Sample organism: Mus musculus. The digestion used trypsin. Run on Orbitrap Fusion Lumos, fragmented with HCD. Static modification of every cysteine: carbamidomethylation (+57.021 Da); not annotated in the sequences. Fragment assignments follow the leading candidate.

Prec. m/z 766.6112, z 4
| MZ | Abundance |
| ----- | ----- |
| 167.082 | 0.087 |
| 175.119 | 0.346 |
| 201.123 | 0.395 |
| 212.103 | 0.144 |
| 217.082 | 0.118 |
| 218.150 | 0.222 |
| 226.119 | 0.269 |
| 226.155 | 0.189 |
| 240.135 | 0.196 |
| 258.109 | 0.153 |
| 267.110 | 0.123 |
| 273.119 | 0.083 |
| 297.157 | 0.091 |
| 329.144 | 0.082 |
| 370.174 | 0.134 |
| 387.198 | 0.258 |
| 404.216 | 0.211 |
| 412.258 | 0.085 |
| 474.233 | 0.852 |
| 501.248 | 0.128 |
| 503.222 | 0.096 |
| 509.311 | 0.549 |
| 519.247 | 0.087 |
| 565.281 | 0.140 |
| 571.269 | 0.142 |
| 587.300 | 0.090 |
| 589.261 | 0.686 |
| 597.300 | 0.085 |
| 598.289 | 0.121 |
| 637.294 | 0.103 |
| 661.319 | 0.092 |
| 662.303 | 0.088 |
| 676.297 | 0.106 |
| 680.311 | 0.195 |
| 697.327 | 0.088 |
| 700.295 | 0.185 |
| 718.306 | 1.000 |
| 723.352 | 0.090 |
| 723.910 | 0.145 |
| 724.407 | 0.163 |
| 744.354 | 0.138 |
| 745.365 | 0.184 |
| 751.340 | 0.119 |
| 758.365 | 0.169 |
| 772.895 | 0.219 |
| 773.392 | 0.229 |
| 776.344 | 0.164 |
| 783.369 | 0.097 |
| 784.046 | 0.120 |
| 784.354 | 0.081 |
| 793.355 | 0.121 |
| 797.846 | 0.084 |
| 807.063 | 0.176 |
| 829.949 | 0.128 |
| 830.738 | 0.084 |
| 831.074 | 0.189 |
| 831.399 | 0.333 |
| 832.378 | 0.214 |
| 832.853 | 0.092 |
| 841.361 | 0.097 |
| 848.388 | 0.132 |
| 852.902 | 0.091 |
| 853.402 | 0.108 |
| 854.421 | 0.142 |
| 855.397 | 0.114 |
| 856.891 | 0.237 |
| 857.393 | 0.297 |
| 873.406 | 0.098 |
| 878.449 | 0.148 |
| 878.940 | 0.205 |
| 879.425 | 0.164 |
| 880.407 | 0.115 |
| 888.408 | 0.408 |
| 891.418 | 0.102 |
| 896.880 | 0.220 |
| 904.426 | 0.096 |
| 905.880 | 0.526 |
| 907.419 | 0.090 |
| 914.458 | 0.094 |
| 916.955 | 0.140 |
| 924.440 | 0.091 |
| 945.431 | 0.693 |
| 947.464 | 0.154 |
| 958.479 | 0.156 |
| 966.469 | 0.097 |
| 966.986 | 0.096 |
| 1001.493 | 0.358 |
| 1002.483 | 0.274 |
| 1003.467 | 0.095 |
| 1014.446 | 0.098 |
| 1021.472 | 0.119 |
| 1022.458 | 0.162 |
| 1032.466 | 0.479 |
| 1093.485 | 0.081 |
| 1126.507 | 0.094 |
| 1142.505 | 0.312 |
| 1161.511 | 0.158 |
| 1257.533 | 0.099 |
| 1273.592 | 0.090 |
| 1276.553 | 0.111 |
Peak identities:
y1	175.119
y2-NH3	273.119
y3-NH3	370.174
y3	387.198
y4	474.233
y5	589.261
y6-H2O	700.295
y6	718.306
y7	831.399
y24³⁺	855.397
y8	888.408
y9	945.431
y10-H2O	1014.446
y10	1032.466
y11	1161.511
y24-H2O²⁺	1273.592
y12	1276.553
Sequence: TEGLVFAQDLKGPSSQEDESGGLEDSPDR, 90%
PTMs: none
Chemical formula: C127H199N35O53
Error: +6.7 ppm
Explained intensity: 32%
Backbone bonds with an ion: 12 of 28
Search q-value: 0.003
Source protein: Band 4.1-like protein 1 (Epb41l1, Q9Z2H5)
Protein positions: 652-680
Protein's organism: Mus musculus
Precursor neutral mass: 3062.416 Da
Termini: one end was not made by the enzyme
Order not fixed by the main ion series: T1-V5, F6-E17, P27-D28